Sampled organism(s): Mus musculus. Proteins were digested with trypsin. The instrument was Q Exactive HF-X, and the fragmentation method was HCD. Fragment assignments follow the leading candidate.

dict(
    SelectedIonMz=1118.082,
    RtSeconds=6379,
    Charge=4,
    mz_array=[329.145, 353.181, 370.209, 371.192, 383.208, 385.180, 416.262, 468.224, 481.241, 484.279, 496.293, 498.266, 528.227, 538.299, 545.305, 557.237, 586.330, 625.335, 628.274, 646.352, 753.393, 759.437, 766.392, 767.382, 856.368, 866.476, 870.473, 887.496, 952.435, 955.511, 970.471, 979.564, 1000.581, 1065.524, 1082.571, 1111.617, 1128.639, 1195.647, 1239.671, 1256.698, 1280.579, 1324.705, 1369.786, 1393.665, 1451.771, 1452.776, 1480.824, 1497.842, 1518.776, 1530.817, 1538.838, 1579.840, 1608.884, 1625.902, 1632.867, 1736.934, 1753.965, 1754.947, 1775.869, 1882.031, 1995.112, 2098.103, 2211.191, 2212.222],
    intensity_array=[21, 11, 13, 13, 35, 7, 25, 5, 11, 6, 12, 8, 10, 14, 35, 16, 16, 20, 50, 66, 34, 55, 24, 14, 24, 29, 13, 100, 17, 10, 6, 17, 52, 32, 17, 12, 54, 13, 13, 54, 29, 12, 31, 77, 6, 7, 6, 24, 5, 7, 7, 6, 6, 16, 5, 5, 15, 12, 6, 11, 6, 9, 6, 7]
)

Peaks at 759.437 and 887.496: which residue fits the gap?
The gap is 128.059, which matches glutamine (Q), residue mass 128.059.

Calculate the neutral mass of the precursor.
4468.299 Da. Working: subtract the proton mass 1.00728 from the m/z, then multiply by 4.

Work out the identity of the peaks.
416.26 (y3), 545.31 (y4), 646.35 (y5), 759.44 (y6), 887.50 (y7), 1000.58 (y8), 1128.64 (y9), 1256.70 (y10), 1369.79 (y11), 1497.84 (y12), 1625.90 (y13), 1753.97 (y14), 1882.03 (y15), 1995.11 (y16), 2098.10 (y17), 2211.19 (y18), 1538.84 (y25^2), 329.15 (b4), 557.24 (b6), 628.27 (b7), 856.37 (b9), 1280.58 (b14), 1393.67 (b15), 1775.87 (b18), 870.47 (y7-NH3), 1111.62 (y9-NH3), 1239.67 (y10-NH3), 1480.82 (y12-NH3), 1608.88 (y13-NH3), 1736.93 (y14-NH3), 353.18 (int. LEQ-H2O), 370.21 (int. LQQ), 371.19 (int. LEQ), 383.21 (int. PWV), 484.28 (int. LEQI), 496.29 (int. IPWV), 498.27 (int. LQQQ), 538.30 (int. PAAQGI), 625.34 (int. PWVLE), 753.39 (int. PWVLEQ)

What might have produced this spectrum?
GAEAPMAPMPAAQGIPWVLEQILCLQQQQLQQIQLTEQIR - 99%

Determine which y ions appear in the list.
y3, y4, y5, y6, y7, y8, y9, y10, y11, y12, y13, y14, y15, y16, y17, y18 and y25.

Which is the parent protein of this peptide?
Sal-like protein 4 (Sall4, Q8BX22), residues 192 to 231.

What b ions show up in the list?
b4, b6, b7, b9, b14, b15 and b18.

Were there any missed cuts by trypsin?
No, none.